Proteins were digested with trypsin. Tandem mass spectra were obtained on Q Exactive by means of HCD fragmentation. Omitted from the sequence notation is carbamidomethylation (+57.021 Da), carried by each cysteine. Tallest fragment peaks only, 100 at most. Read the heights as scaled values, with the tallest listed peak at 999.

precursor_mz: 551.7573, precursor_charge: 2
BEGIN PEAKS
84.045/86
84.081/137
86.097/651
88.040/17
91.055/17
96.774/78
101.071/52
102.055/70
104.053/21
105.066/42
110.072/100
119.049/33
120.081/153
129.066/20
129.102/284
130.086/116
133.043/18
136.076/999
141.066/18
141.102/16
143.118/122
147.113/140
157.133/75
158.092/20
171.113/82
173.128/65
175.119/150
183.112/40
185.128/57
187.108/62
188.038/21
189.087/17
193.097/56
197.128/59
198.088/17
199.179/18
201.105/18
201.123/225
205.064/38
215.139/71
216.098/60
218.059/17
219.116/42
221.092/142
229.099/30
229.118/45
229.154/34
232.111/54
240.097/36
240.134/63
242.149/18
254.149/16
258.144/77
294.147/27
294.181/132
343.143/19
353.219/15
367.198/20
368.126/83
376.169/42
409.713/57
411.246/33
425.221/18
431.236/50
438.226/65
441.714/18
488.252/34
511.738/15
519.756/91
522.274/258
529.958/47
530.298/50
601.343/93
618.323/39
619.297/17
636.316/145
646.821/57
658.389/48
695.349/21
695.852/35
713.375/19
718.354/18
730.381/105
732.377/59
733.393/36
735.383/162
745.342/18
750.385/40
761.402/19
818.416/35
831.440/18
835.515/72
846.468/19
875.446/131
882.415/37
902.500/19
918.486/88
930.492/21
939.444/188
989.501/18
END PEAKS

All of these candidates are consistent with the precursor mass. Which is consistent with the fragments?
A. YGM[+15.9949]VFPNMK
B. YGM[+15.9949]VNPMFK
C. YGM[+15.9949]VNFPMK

Candidate B. How many b and y ions does each candidate match? 8 for A, 11 for B and 9 for C.

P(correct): 0.99
Fragment ions:
136.076: immonium Y
129.102: y1-H2O
522.274: y4
939.444: y8
735.383: y6
120.081: immonium F
636.316: y5
221.092: b2
147.113: y1
84.081: immonium K-NH3
294.181: y2
875.446: y8-CH4SO
130.086: y1-NH3
519.756: precursor-CH4SO^2
368.126: b3
409.713: y7-CH4SO^2
193.097: a2
376.169: int. PMF
882.415: y7
104.053: immonium M
343.143: int. NPM
441.714: y7^2
425.221: y3
718.354: y6-NH3